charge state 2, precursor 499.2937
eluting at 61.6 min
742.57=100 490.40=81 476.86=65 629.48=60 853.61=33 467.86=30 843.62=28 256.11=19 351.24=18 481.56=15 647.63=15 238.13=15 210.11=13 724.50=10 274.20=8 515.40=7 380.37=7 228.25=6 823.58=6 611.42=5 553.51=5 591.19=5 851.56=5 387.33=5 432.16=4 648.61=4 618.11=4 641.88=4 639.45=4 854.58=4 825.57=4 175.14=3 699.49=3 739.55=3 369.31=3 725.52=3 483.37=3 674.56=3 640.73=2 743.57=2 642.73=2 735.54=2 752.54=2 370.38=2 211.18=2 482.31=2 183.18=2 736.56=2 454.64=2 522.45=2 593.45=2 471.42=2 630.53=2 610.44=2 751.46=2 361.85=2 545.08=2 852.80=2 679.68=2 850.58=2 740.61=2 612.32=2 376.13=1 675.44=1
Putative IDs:
* [+57.0215]-PTINQLVR (80%)
Identified fragments: y1 = 175.14 | y2 = 274.20 | y3 = 387.33 | y4 = 515.40 | y5 = 629.48 | y6 = 742.57 | y7 = 843.62 | b2 = 256.11 | b4 = 483.37 | b5 = 611.42 | b6 = 724.50 | b7 = 823.58 | y7-H2O = 825.57 | b2-H2O = 238.13 | b3-H2O = 351.24 | a2 = 228.25 | precursor-H2O++ = 490.40 | b5 isotope = 612.32 | y5 isotope = 630.53 | y6 isotope = 743.57

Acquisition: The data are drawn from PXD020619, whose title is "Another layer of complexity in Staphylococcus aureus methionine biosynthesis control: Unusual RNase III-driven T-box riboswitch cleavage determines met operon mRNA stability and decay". Origin (species): Staphylococcus aureus subsp. aureus str. Newman. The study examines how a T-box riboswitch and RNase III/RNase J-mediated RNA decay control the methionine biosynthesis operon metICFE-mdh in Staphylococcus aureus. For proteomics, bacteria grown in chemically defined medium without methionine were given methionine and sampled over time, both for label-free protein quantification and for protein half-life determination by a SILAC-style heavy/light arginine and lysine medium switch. Cleavage enzyme: trypsin. Fragmentation was done with CID. The fragment scans are low resolution (about ±0.5 m/z).